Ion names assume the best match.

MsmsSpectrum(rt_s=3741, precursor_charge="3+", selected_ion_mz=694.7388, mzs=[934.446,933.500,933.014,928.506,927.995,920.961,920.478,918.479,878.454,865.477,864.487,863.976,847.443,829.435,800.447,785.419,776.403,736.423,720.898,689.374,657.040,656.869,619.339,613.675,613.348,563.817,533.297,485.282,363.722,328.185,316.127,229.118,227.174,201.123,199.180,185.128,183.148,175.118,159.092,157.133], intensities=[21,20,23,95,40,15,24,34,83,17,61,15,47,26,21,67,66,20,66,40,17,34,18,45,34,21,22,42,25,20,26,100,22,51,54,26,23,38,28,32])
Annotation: 175.118 [y1 +R] | 736.423 [y12(2+)] | 800.447 [y13(2+) +Q] | 864.487 [y14(2+) +Q] | 928.506 [y15(2+) +Q] | 619.339 [y15(3+)] | 657.040 [y16(3+) +I] | 227.174 [b2 +LI] | 199.180 [a2]
Rank 1: LIQQQLEKELNTLRVTR
Reliability: very likely
Modifications: none | Elemental formula: C90H160N28O28 | Calculated mass: 2081.1957 Da | Backbone bonds with an ion: 6 of 16 | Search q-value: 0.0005 | Source protein: Signal recognition particle receptor subunit beta (SRPRB, Q9Y5M8) | Position in protein: 192-208 | Species: Homo sapiens | Neutral mass: 2081.195 Da

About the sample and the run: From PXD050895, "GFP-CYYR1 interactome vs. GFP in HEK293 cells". The sample comes from Homo sapiens. Recorded for this sample: strain: HEK293; material: cell lysate; extract: GFP-Trap affinity pull-down. Digestion protease: trypsin. Recorded with HCD fragmentation (instrument: Q Exactive HF-X).